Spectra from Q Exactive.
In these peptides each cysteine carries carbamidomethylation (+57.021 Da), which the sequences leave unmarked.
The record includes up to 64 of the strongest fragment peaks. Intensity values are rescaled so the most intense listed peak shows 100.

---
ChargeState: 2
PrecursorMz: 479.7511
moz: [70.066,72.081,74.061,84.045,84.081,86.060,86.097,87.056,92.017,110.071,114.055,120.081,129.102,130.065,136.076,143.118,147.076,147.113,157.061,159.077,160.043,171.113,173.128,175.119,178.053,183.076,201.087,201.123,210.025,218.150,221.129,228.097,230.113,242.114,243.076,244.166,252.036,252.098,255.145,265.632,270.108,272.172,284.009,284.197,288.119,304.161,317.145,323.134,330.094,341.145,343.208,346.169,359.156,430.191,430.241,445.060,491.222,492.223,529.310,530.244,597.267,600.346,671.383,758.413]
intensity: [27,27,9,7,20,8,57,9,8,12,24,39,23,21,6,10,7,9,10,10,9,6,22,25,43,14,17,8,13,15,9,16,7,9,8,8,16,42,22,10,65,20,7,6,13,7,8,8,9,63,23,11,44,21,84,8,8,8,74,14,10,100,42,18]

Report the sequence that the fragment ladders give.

A neutral mass of 957.488 Da follows from the precursor at m/z 479.7511 with charge 2+.

We read the y series from the C-terminus, starting from water plus a proton (19.018):
y1 175.119: +156.101 = R
y2 272.172: +97.053 = P
y3 343.208: +71.036 = A
y4 430.241: +87.033 = S
y5 529.310: +99.069 = V
y6 600.346: +71.036 = A
y7 671.383: +71.037 = A
y8 758.413: +87.030 = S
Subtract the last y ion from the whole peptide (MH+): 200.08 = a gap (could be A + E, in either order)

We read the b series from the N-terminus, starting from a proton (1.007):
b1 114.055: +113.048 = A with the terminal +42.01
b2 201.087: +87.032 = S
b3 288.119: +87.032 = S
b4 359.156: +71.037 = A
b5 430.191: +71.035 = A

The matched peptide is (ac)-ASSAAVSAPR, calculated mass 957.488 Da.

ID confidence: 99%
Fragment assignments: y6 600.35, y4 430.24, y5 529.31, b3-H2O 270.11, b4-H2O 341.15, b4 359.16, y7 671.38, imm. P 70.07, imm. V 72.08, y1 175.12, b1 114.06, y3 343.21, y2-NH3 255.15, b5 430.19, y2 272.17, y8 758.41, b2 201.09, b2-H2O 183.08, b3 288.12, internal SA 159.08, internal AV-CO 143.12, internal SSAA 317.15, a1 86.06, internal SAA 230.11, internal AV 171.11